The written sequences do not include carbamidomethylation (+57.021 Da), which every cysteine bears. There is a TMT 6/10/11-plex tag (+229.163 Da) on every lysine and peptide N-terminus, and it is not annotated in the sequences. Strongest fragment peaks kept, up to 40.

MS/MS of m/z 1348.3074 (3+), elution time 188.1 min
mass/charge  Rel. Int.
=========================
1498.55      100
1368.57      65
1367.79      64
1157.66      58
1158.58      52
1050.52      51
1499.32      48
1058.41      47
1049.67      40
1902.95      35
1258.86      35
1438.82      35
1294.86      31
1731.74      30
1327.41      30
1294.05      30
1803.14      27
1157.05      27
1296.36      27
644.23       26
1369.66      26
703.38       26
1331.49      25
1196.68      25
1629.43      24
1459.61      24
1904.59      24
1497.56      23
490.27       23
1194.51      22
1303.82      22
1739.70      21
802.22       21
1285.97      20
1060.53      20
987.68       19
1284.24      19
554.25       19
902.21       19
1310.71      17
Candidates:
  AEASDVANAVWDGTDAVMLSAETAAGNFPVEAVTMM[Oxidation]R | 45%
  AEASDVANAVWDGTDAVMLSAETAAGNFPVEAVTM[Oxidation]MR | 45%
Localization is not certain.
Measured neutral mass: 4041.900 Da
Fragment assignments (first sequence):
- 554.25: y4
- 703.38: b5
- 902.21: b16++
- 987.68: b8
- 1049.67: y9
- 1058.41: b9
- 1157.05: y22++
- 1157.66: b10
- 1158.58: b10 isotope
- 1196.68: y10
- 1258.86: b23-H2O++
- 1284.24: y25-H2O++
- 1294.05: b24-H2O++
- 1310.71: y11
- 1367.79: y12
- 1438.82: y13
- 1497.56: b28++ or b13-H2O
- 1731.74: b15
- 1739.70: y16
- 1803.14: b16

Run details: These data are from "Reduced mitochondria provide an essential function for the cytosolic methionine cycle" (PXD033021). Sample organism: Paratrimastix pyriformis. Conditions of this sample: material: cells; tmt channels: differential centrifugation subcellular fractions (LOPIT). The proteins had been digested by trypsin. Mass spectrometer: Orbitrap Fusion. Fragmentation method: CID. Expect fragment mass errors of up to 0.5 m/z.